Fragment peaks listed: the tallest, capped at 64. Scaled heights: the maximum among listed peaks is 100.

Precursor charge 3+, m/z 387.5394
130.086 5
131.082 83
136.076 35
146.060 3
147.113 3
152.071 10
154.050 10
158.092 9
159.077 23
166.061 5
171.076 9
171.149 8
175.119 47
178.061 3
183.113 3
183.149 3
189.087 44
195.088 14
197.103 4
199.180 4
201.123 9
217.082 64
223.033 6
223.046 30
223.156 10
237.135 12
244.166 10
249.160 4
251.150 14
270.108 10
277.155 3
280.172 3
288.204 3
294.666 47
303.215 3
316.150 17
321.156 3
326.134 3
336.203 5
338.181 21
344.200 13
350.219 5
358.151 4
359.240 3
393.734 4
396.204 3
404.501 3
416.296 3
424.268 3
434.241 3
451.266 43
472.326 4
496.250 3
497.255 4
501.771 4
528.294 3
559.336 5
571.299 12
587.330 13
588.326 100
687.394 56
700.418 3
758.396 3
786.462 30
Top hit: SASEVVHLYR
Match confidence: 99%
Other possibilities: none found
PTMs: none
Calculated monoisotopic mass: 1159.5986 Da
Intensity explained: 77%
Precursor neutral mass: 1159.596 Da
Order not shown by the fragments: S1-A2, S3-E4
Peak assignments: a2 = 131.08 | Imm-Y = 136.08 | y1-NH3 = 158.09 | b2 = 159.08 | y1 = 175.12 | SE-CO internal = 189.09 | SE internal = 217.08 | HL-CO internal = 223.16 | VH internal = 237.14 | LY-CO internal = 249.16 | HL internal = 251.15 | LY internal = 277.16 | y4²⁺ = 294.67 | SEV internal = 316.15 | y2-NH3 = 321.16 | VVH internal = 336.20 | y2 = 338.18 | y5²⁺ = 344.20 | VHL internal = 350.22 | y6²⁺ = 393.73 | y3-NH3 = 434.24 | y3 = 451.27 | y8²⁺ = 501.77 | y4-NH3 = 571.30 | y4 = 588.33 | y5 = 687.39 | y6 = 786.46

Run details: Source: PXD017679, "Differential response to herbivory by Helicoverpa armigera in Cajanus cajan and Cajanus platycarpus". Species sampled: Cajanus cajan. Sample conditions: material: leaf. Proteins were digested with trypsin. Tandem mass spectra were obtained on Q Exactive HF.